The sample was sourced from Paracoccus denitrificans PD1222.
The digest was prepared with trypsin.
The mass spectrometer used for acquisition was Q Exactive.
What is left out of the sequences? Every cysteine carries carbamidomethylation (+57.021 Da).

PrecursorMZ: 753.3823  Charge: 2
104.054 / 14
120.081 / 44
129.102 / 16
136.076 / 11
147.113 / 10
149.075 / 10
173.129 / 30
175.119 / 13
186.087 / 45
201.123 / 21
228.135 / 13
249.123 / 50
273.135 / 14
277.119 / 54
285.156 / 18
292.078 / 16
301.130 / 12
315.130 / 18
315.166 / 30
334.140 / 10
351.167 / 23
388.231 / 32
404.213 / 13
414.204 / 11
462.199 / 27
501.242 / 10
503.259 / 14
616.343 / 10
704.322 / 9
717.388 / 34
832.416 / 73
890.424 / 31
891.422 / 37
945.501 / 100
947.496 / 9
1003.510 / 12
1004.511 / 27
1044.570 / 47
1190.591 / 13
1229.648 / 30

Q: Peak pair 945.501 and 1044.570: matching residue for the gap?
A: The gap amounts to 99.069; the matching residue is valine (V) at residue mass 99.068.

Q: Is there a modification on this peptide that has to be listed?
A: None to report.

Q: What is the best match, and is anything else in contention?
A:
1) FEGQVIDTLDAAAR (secure, 99%)

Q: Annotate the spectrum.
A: immonium F = 120.08, y1 = 175.12, internal GQ = 186.09, internal QV = 228.14, a2 = 249.12, b2 = 277.12, internal GQV = 285.16, internal EGQ = 315.13, b3 = 334.14, y4 = 388.23, b4 = 462.20, y5 = 503.26, y6 = 616.34, y7 = 717.39, y8 = 832.42, b8 = 890.42, y9 = 945.50, b9 = 1003.51, y10 = 1044.57, y12 = 1229.65